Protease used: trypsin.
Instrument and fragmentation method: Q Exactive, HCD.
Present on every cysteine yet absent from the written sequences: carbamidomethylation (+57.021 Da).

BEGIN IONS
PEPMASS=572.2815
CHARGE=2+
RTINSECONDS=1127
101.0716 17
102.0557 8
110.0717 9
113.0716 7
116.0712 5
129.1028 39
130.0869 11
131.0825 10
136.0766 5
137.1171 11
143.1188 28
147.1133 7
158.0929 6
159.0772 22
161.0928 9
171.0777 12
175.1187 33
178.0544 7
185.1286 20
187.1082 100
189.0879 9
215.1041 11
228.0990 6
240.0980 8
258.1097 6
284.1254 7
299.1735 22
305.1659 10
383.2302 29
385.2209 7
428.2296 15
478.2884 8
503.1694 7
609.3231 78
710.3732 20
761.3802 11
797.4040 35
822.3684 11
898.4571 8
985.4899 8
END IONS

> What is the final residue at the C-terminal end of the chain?
Arginine (R)

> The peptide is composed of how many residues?
11 residues long.

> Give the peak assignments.
y1 +R[Label:13C(6)15N(4)] (185.1286), y3 +PT (383.2302), y5 +PE (609.3231), y5++ (305.1659), y6 +T (710.3732), y7 +S (797.4040), y8 +T (898.4571), y9 +S (985.4899), b2 +AS (159.0772), b3-H2O (228.0990), a2 (131.0825), imm E (102.0557)

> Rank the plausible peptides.
* ASSTSTPEPTR[Label:13C(6)15N(4)]: 99%

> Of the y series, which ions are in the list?
y1, y3, y5, y6, y7, y8 and y9.

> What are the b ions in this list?
b2.

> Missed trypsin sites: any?
None were missed.

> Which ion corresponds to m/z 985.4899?
m/z 985.4899 = y9; the last 9 residues (STSTPEPTR), charge 1+.